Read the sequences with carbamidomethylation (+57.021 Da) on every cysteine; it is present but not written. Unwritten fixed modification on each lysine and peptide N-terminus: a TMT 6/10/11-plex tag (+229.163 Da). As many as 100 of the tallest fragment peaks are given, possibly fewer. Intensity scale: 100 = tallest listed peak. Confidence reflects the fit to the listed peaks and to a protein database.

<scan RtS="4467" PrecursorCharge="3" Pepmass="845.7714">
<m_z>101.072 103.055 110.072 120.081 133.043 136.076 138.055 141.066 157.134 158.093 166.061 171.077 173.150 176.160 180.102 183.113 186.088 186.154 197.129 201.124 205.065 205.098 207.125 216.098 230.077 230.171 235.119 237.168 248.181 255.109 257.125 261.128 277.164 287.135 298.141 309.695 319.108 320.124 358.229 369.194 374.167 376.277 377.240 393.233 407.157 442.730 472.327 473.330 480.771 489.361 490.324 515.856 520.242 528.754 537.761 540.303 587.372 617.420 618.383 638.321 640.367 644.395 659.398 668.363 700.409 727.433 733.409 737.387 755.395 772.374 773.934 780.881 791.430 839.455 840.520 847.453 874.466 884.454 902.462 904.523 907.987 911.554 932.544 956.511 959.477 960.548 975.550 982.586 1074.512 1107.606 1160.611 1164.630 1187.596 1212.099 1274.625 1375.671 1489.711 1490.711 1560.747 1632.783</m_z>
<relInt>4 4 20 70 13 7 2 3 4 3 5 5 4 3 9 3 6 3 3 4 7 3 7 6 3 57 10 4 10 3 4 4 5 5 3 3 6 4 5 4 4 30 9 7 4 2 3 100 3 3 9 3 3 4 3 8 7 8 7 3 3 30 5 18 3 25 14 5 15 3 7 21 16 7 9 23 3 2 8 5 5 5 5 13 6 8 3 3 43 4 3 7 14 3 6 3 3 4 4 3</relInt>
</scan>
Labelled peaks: y1 +K (376.277), y2 +P (473.330), y2²⁺ (237.168), y3 +N (587.372), y4 +G (644.395), y5 +M[Oxidation] (791.430), y7 +AI (975.550), b1 +Y (393.233), b2 +F (540.303), b3 +Q (668.363), b4 +S (755.395), b5 +F (902.462), b6 +G (959.477), b7 +D (1074.512), b8 +L (1187.596), b9 +S (1274.625), b10 +T (1375.671), b11 +N (1489.711), b12 +A (1560.747), y5-CH4SO (727.433), y6-CH4SO (840.520), y7-CH4SO (911.554), y8-CH4SO (982.586), b4-H2O (737.387), b5-H2O (884.454), a3 (640.367), a5 (874.466), int(NA-CO) (158.093), int(LS-H2O) (183.113), int(NA) (186.088), int(LS) (201.124), int(M[Oxidation]G) (205.065), int(FG) (205.098), int(QS) (216.098), int(NAA) (257.125), int(IM[Oxidation]) (261.128), int(TNA) (287.135), int(M[Oxidation]GN) (319.108), int(FGD) (320.124), int(STNA) (374.167), int(SFGD) (407.157), Q immonium (101.072), F immonium (120.081), Y immonium (136.076), intact tag (230.171), b11 13C (1490.711)
Suggested sequence: YFQSFGDLSTNAAIM[Oxidation]GNPK
Confidence: almost certain
Mods: oxidation on M15
Precursor mass error: +1.7 ppm
Bonds covered: 17 of 18
Protein: Hemoglobin subunit epsilon 1 (HBE1, A0A669DNM1)
Protein positions: 42-60
Species: Oreochromis niloticus

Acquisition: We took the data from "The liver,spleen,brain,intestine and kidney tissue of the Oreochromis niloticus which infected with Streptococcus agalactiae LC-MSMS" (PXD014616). This one is from Oreochromis niloticus niloticus. Conditions of this sample: fraction: 5. Digestion: trypsin. Acquired on Q Exactive with HCD.